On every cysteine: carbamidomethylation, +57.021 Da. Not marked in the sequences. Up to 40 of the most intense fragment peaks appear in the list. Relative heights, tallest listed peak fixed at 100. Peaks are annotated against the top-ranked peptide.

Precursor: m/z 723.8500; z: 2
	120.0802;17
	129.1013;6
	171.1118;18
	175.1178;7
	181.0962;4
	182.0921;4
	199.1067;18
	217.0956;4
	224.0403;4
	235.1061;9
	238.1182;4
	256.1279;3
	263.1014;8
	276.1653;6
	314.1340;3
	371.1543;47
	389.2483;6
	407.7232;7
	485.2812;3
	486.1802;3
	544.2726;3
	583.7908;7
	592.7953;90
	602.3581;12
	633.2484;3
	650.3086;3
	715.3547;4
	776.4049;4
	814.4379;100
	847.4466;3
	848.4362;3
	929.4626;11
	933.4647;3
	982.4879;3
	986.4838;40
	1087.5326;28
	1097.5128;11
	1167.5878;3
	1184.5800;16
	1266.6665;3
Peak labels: 175.1178 -> y1 +R, 276.1653 -> y2 +T, 389.2483 -> y3 +I, 602.3581 -> y5 +NV, 814.4379 -> y7 +PD, 407.7232 -> y7++, 929.4626 -> y8 +D, 986.4838 -> y9 +G, 1087.5326 -> y10 +T, 544.2726 -> y10++, 1184.5800 -> y11 +P, 592.7953 -> y11++, 650.3086 -> y12++ +D, 263.1014 -> b2 +FD, 633.2484 -> b6, 583.7908 -> y11-H2O++, 235.1061 -> a2, 171.1118 -> int(PT-CO), 181.0962 -> int(PT-H2O), 199.1067 -> int(PT), 238.1182 -> int(PTG-H2O), 256.1279 -> int(PTG), 314.1340 -> int(DPT), 371.1543 -> int(DPTG), 120.0802 -> Imm-F
Top candidate: FDPTGDPDNVITR - firm, 99%
PTMs: none
Formula: C62H95N17O23
Monoisotopic mass: 1445.6787 Da
Precursor mass error: +4.7 ppm
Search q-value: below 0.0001
From protein: Tubulin-specific chaperone D (tbcd-1, Q19493)
Location: 176-188
Organism: Caenorhabditis elegans

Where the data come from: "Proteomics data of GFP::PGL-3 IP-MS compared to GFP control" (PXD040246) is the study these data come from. The sample was taken from Caenorhabditis elegans. Immunoprecipitation-mass spectrometry was used to identify protein components of PGL granules in heat-stressed Caenorhabditis elegans embryos. GFP::PGL-3 was pulled down with GFP-Trap beads from extracts of embryos grown at 26 °C and compared with a GFP-only control pull-down. Sample conditions: material: embryos; treatment: heat stress (26 °C); extract: GFP-Trap immunoprecipitation. The peptides come from proteins digested with trypsin. Precursors were fragmented using HCD; instrument: Orbitrap Exploris 480.